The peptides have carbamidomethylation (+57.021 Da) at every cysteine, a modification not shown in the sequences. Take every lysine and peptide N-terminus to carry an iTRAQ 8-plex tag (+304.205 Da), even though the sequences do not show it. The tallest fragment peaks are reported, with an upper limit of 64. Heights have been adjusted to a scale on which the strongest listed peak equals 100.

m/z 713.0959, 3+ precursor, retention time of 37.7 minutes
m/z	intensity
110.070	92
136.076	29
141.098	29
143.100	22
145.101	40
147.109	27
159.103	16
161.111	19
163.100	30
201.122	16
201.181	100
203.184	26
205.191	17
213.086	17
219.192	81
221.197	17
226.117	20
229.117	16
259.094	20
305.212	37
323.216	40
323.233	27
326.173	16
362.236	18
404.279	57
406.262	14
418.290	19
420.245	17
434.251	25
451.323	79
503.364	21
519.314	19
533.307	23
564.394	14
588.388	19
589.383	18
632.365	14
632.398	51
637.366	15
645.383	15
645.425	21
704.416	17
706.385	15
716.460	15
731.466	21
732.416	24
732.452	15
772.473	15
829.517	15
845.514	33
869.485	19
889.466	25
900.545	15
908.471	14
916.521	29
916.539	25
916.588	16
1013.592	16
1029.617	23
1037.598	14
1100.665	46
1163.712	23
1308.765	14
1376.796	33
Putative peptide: VVEVNALAHALAGHK
ID confidence: almost certain, 99%
Modified residues: only the fixed ones
Elemental formula: C82[13C]14H161N27[15N]2O25
Calculated monoisotopic mass: 2136.2629 Da
Mass error: +1.4 ppm
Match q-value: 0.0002
Precursor neutral mass: 2136.266 Da
Order not shown by the fragments: V2-E3, L11-G13
Peaks accounted for:
- 110.070: imm H
- 305.212: tag ion
- 404.279: b1
- 451.323: y1
- 519.314: y7^2
- 588.388: y2
- 632.398: b3
- 731.466: b4
- 829.517: y5
- 845.514: b5
- 900.545: y6
- 916.539: b6
- 1029.617: b7
- 1037.598: y7
- 1100.665: b8
- 1308.765: b10

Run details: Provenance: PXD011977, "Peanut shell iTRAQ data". Organism: Arachis hypogaea. enzyme=trypsin. MS/MS acquired on TripleTOF 5600.